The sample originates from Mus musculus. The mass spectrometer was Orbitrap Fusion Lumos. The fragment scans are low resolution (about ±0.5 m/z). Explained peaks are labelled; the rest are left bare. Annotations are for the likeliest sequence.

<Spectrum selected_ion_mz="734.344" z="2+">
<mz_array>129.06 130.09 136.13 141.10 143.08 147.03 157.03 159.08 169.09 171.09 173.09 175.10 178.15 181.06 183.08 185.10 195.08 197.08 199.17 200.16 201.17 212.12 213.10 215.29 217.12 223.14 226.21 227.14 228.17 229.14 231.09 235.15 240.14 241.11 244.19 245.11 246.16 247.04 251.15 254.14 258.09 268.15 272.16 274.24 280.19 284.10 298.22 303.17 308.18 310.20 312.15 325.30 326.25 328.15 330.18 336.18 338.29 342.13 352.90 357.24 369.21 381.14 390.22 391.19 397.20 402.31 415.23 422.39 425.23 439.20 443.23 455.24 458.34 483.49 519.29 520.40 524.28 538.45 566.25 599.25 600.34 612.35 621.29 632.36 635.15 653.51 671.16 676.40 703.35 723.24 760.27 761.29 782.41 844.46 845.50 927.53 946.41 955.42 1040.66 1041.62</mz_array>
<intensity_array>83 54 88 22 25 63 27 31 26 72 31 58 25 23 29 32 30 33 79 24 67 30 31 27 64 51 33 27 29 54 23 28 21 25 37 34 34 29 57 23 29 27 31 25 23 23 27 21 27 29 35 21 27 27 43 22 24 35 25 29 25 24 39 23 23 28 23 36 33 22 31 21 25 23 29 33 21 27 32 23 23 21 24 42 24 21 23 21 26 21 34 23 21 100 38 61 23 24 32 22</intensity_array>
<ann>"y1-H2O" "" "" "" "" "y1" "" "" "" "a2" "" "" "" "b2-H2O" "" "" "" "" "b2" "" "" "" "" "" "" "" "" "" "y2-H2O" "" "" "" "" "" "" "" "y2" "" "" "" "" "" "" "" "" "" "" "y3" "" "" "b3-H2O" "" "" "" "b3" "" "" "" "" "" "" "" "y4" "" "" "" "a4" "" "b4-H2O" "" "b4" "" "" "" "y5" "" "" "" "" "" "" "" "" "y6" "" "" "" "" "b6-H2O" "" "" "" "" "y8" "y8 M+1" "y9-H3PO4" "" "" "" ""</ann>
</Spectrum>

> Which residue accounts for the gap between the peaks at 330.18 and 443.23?
The step is 113.05; leucine or isoleucine (L/I) has residue mass 113.08 and matches it.

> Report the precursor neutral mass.
1466.673 Da [(m/z − 1.00728) × 2].

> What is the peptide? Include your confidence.
TPMIT[Phospho]PDLESGVK (0.99)

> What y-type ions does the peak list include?
y1, y2, y3, y4, y5, y6 and y8.

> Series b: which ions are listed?
b2, b3 and b4.

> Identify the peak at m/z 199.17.
Peak at m/z 199.17, assigned b2: the first 2 residues (TP), charge 1+.

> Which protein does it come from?
Plexin-A4 (Plxna4, Q80UG2), residues 1637 to 1649.